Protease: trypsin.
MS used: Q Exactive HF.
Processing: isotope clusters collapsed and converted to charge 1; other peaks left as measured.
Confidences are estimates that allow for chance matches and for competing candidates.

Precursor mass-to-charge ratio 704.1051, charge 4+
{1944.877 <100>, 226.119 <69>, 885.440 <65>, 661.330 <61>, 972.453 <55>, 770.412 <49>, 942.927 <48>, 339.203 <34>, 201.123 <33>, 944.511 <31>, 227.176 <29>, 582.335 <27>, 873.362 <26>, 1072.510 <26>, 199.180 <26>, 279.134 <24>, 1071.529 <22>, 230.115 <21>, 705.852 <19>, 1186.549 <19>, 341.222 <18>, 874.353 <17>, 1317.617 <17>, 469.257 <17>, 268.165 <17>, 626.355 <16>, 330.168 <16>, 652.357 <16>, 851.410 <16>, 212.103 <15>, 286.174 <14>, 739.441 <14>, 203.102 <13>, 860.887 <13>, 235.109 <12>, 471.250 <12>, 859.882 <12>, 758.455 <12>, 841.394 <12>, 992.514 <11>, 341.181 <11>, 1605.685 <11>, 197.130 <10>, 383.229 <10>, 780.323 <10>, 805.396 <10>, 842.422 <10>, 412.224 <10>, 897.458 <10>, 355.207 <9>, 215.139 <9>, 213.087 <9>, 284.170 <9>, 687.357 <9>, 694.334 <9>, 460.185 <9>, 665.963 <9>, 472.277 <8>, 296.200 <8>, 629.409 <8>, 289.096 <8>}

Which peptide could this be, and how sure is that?
ASSILLTAIPQIC(cam)QMDWDSTINAHK [near certain]

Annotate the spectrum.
{"y2+": 284.170, "y3+": 355.207, "y4+": 469.257, "y5+": 582.335, "y7+": 770.412, "y8+": 885.440, "y9+": 1071.529, "y10+": 1186.549, "y13+": 1605.685, "y14++": 859.882, "y16++": 972.453, "b5+": 472.277, "b4-H2O+": 341.181, "b8-H2O+": 739.441, "LTA-H2O internal": 268.165, "LTA internal": 286.174, "IPQ internal": 339.203, "TAIP internal": 383.229}

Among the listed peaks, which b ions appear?
b5.

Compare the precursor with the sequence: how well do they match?
theoretical_mz=704.1045; error=+0.9 ppm.